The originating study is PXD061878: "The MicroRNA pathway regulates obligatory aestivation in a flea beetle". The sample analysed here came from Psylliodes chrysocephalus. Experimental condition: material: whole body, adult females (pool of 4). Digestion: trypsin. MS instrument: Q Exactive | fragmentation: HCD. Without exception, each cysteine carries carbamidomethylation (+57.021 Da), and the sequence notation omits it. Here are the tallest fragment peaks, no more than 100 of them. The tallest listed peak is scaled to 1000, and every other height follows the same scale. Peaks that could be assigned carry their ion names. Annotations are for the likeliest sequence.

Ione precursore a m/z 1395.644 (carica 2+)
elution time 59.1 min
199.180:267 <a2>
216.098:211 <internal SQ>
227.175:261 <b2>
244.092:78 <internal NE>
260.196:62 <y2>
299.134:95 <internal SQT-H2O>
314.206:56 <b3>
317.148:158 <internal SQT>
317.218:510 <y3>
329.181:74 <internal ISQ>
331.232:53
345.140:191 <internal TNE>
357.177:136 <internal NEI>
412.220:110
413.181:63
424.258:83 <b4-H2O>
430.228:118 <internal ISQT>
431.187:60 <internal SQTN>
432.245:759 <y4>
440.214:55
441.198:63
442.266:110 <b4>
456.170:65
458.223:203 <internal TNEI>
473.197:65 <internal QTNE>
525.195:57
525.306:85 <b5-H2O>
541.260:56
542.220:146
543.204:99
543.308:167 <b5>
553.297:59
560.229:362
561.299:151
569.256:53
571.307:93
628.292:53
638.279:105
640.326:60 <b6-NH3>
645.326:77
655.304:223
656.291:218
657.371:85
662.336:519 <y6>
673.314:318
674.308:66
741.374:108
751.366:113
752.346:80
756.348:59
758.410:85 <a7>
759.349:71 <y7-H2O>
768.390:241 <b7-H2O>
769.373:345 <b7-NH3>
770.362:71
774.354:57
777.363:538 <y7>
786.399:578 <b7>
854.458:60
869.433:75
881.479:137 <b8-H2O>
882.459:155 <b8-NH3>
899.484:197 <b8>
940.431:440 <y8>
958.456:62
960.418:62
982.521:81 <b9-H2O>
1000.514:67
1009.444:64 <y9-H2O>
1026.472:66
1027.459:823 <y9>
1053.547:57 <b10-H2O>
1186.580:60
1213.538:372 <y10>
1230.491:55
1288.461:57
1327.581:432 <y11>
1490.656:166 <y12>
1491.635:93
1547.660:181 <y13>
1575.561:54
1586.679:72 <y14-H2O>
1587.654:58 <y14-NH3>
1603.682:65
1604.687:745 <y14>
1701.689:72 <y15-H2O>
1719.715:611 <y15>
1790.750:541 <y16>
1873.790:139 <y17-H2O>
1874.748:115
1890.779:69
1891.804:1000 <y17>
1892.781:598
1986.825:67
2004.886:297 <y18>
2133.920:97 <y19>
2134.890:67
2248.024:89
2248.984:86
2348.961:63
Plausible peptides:
#1 IISQTNEITADGGYNWSYDTEN(deam)GIK | 99%
Modifications: deamidation on N22; Chemical formula: C121H180N30O46; Monoisotopic mass: 2789.2668 Da; Share of listed intensity explained: 72%; Bond coverage: 21 of 24; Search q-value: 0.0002; Protein's organism: Psylliodes chrysocephalus; Order taken from the database: T20-E21, I24-K25